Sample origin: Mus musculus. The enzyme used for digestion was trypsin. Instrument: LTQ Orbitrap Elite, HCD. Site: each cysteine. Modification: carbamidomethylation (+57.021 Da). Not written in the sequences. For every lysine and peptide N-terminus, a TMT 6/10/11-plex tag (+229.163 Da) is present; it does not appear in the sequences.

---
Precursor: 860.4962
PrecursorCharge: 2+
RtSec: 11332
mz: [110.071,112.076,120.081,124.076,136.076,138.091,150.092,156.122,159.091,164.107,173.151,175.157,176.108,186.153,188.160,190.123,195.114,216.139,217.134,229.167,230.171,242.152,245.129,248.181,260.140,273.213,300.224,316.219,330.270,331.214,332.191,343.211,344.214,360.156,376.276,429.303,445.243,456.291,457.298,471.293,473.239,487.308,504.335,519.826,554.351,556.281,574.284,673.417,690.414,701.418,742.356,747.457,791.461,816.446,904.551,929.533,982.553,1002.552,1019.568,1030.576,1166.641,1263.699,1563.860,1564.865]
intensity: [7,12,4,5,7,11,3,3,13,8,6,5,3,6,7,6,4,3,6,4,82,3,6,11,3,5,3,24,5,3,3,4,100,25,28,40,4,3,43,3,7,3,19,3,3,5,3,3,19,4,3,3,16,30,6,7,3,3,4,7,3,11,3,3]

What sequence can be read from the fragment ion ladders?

The precursor ion (m/z 860.4962, charge 2+) has a neutral mass of 1718.978 Da.

From a start of water plus a proton (19.018), the y ions read from the C-terminal end:
y1 376.276: +357.258 = K(+229.16)
y2 504.335: +128.059 = Q
y3 690.414: +186.079 = W
y4 791.461: +101.047 = T
y5 904.551: +113.090 = L/I
y6 1019.568: +115.017 = D
y7 1166.641: +147.073 = F
y8 1263.699: +97.058 = P
Last y ion to whole peptide (MH+): 456.29 = perhaps A + R, or L/I + N, or Q + V, after taking off the terminal +229.16 (order unknown)

b ions in order from the N-terminus, measured from a proton (1.007):
b1 344.214: +343.207 = N with the terminal +229.16
b2 457.298: +113.084 = L/I
b3 554.351: +97.053 = P
b4 701.418: +147.067 = F
b5 816.446: +115.028 = D
b6 929.533: +113.087 = L/I
b7 1030.576: +101.043 = T
Going from the last b ion to the whole peptide (MH+ minus water): 671.40 = an unresolved gap

The match is the peptide NLPFDLTWQK. Its calculated mass is 1718.976 Da. These steps cannot tell L from I.

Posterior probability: 99%
Assigned peaks: 120.081 is imm. F; 159.091 is imm. W; 217.134 is internal PF-CO; 230.171 is intact tag; 245.129 is internal PF; 316.219 is a1; 344.214 is b1; 360.156 is internal PFD; 376.276 is y1; 429.303 is a2; 457.298 is b2; 473.239 is internal LPFD; 487.308 is y2-NH3; 504.335 is y2; 554.351 is b3; 574.284 is internal PFDLT; 690.414 is y3; 701.418 is b4; 791.461 is y4; 816.446 is b5; 904.551 is y5; 929.533 is b6; 1002.552 is y6-NH3; 1019.568 is y6; 1030.576 is b7; 1166.641 is y7; 1263.699 is y8